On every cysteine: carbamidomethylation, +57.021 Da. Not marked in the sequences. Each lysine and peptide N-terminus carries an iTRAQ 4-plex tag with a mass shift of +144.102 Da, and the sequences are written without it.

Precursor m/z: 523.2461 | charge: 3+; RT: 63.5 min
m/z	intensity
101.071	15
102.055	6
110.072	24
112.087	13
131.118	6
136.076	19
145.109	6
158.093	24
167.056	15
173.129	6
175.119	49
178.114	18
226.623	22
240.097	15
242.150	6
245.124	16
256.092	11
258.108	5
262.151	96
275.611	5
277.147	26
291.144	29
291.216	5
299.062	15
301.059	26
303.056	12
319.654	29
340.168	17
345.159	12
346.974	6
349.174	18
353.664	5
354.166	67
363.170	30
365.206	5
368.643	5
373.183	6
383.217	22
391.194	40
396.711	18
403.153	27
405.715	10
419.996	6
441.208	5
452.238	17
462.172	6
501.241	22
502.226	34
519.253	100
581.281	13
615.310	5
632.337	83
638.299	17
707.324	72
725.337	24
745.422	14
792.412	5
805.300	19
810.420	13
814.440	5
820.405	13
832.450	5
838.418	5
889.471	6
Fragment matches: 175.119 -> y1 | 262.151 -> y2 | 391.194 -> y3 | 519.253 -> y4 | 632.337 -> y5 | 745.422 -> y6 | 832.450 -> y7 | 889.471 -> y8 | 383.217 -> b2 | 275.611 -> b3++ | 368.643 -> b5++ | 158.093 -> y1-NH3 | 245.124 -> y2-NH3 | 373.183 -> y3-H2O | 501.241 -> y4-H2O | 502.226 -> y4-NH3 | 615.310 -> y5-NH3 | 814.440 -> y7-H2O | 365.206 -> b2-H2O | 452.238 -> b3-H3PO4 | 226.623 -> b3-H3PO4++ | 581.281 -> b4-H3PO4 | 291.144 -> b4-H3PO4++ | 638.299 -> b5-H3PO4 | 319.654 -> b5-H3PO4++ | 725.337 -> b6-H3PO4 | 805.300 -> b6-H2O | 363.170 -> b6-H3PO4++ | 403.153 -> b6-H2O++ | 838.418 -> b7-H3PO4 | 240.097 -> QE-H2O internal | 242.150 -> LQ internal | 258.108 -> QE internal | 101.071 -> immonium Q | 102.055 -> immonium E | 110.072 -> immonium H | 112.087 -> immonium R-NH3 | 145.109 -> cleaved tag
Possible peptides:
* THS[+79.9663]EGSLLQESR 80%
* T[+79.9663]HSEGSLLQESR 15%
The peaks do not settle the modification site.
From protein: Regulator of G-protein signaling 3 (Rgs3, Q9DC04) | Location: 710-721

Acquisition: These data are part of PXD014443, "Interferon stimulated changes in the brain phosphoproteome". Origin (species): Mus musculus. The peptides come from proteins digested with trypsin. Recorded on Q Exactive.